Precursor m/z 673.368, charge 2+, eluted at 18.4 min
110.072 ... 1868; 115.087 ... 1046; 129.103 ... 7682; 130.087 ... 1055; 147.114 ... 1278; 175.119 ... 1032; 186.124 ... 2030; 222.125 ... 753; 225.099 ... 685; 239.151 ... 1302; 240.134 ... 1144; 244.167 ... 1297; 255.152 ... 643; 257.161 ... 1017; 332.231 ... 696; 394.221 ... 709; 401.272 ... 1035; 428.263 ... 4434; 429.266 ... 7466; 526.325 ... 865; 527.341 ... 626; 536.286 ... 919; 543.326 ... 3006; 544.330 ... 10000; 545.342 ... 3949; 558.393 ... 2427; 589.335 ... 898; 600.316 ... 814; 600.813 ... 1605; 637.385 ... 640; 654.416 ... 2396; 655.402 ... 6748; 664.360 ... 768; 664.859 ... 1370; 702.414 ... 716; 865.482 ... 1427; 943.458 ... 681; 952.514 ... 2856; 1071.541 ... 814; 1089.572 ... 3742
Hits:
* KQHSYIEQGKK (confident, 99%)
Mods: none
Calculated mass: 1344.7150 Da
Matched intensity: 38%
Source protein: Transcriptional repressor CTCF (CTCF, P49711)
Position in protein: 458-468
Protein's organism: Homo sapiens
Fragment annotation: y1 147.114, y3 332.231, y5 589.335, y6 702.414, y7 865.482, y8 952.514, y9 1089.572, b2 257.161, b3 394.221, b10^2 600.316, y1-H2O 129.103, y1-NH3 130.087, y9-H2O^2 536.286, y10-NH3^2 600.813, b2-H2O 239.151, b2-NH3 240.134, prec-H2O^2 664.360, prec-NH3^2 664.859, immonium H 110.072

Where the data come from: The biological material was derived from Homo sapiens. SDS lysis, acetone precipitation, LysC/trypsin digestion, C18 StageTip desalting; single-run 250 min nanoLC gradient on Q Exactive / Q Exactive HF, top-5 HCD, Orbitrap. Sample details: material: cell line; strain: IOSE397. Digestion: trypsin. Ions fragmented via HCD.